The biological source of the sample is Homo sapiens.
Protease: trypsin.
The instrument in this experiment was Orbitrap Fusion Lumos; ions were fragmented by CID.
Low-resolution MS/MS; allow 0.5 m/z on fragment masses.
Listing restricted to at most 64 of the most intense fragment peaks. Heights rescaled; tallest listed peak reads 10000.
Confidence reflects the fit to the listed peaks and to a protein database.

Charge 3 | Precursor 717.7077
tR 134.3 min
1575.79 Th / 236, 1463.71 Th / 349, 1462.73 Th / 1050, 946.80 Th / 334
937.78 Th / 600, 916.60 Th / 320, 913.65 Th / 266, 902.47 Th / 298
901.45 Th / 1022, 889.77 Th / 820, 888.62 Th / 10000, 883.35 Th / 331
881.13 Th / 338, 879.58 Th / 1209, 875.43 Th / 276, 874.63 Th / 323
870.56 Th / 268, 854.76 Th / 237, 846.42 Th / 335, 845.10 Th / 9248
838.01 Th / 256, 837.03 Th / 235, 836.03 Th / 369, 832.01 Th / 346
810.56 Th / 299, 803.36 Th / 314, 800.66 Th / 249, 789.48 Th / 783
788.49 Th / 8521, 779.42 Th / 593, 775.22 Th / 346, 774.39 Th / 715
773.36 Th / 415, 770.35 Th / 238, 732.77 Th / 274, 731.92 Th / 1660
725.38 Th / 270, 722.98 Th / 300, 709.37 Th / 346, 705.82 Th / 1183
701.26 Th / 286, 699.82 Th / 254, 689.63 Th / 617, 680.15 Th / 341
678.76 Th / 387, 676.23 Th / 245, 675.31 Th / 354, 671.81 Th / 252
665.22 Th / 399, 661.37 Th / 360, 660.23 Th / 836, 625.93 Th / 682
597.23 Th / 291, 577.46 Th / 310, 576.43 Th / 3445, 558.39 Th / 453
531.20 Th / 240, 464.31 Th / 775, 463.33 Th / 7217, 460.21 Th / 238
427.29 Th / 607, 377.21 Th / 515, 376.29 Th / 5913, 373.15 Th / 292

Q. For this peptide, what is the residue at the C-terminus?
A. The residue is lysine (K).

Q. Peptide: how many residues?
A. The peptide has 17 residues.

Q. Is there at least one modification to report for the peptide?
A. Yes. To report: a TMT 6/10/11-plex tag on K17.

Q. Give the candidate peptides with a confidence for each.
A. MQLSAELQSDTEEILSK(tmt) - 0.99

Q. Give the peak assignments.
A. 376.29 = y1; 463.33 = y2; 576.43 = y3; 689.63 = y4; 625.93 = y9²⁺; 846.42 = y13²⁺; 373.15 = b3; 460.21 = b4; 531.20 = b5; 660.23 = b6; 773.36 = b7; 901.45 = b8; 1462.73 = b13; 731.92 = b13²⁺; 1575.79 = b14; 788.49 = b14²⁺; 845.10 = b15²⁺; 888.62 = b16²⁺; 558.39 = y3-H2O; 779.42 = b14-H2O²⁺; 879.58 = b16-H2O²⁺; 377.21 = y1+i; 464.31 = y2+i; 577.46 = y3+i; 661.37 = b6+i; 902.47 = b8+i; 1463.71 = b13+i

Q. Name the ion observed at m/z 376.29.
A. That peak, m/z 376.29, is y1: the last residue (K), charge 1+.

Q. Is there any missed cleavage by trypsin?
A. Count: 0.

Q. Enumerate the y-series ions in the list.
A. y1, y2, y3, y4, y9 and y13.

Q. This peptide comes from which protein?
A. U5 small nuclear ribonucleoprotein 200 kDa helicase (SNRNP200, O75643), residues 1902 to 1918.